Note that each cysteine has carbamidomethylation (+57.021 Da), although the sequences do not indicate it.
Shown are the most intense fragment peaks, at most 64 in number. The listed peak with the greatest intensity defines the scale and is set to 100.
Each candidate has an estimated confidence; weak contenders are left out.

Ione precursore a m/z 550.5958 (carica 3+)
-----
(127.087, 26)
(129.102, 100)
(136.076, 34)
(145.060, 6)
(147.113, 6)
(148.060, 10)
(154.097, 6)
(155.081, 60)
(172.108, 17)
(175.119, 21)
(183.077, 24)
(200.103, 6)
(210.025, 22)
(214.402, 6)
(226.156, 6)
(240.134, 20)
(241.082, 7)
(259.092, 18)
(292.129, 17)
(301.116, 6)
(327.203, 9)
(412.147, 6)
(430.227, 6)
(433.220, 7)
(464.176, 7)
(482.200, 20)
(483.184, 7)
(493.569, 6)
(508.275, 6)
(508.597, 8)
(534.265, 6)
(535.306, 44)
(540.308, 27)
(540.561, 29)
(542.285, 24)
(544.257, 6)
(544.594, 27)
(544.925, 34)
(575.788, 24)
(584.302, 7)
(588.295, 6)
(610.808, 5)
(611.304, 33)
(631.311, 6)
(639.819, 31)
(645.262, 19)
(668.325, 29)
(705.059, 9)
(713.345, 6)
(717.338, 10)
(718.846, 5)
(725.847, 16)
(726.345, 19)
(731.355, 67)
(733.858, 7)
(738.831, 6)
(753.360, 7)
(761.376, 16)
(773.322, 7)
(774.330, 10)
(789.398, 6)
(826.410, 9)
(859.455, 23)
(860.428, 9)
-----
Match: QAN[+0.9840]GGAYQKPTKQEE (confidence 99%)
Modified residues: deamidation on N3; Elemental formula: C69H108N20O27; Calculated monoisotopic mass: 1648.7693 Da; Error: -2.2 ppm; From protein: Syndecan-1 (SDC1, P18827); Residues: 293-307; Organism: Homo sapiens; Measured neutral mass: 1648.766 Da; Order taken from the database: Y7-Q8, P10-E14
What each peak is: 731.355 = y6 | 544.925 = precursor-NH3+++ | 136.076 = imm. Y | 611.304 = y10++ | 639.819 = y11++ | 668.325 = y12++ | 544.594 = precursor-H2O+++ | 575.788 = y9++ | 183.077 = b2-NH3 | 859.455 = y7 | 482.200 = b6-H2O | 645.262 = b7-H2O | 726.345 = y13++ 13C | 259.092 = y2-H2O | 172.108 = a2 | 292.129 = internal YQ | 761.376 = y14++ | 725.847 = y13++ | 717.338 = y13-NH3++ | 148.060 = y1 | 327.203 = internal KPT | 483.184 = b6-NH3 | 584.302 = internal PTKQE | 773.322 = b8-H2O | 301.116 = internal AN[+0.9840]GG | 631.311 = y11-NH3++ | 430.227 = y7++ | 200.103 = b2 | 713.345 = y6-H2O | 412.147 = b5-NH3 | 226.156 = internal KP

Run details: The biological material was derived from Homo sapiens. Conditions of this sample: material: lung tissue; clinical group: lung adenocarcinoma tumor; method: nanoLC-MS/MS, Q Exactive Plus, data-dependent, label-free. Fragmented by HCD.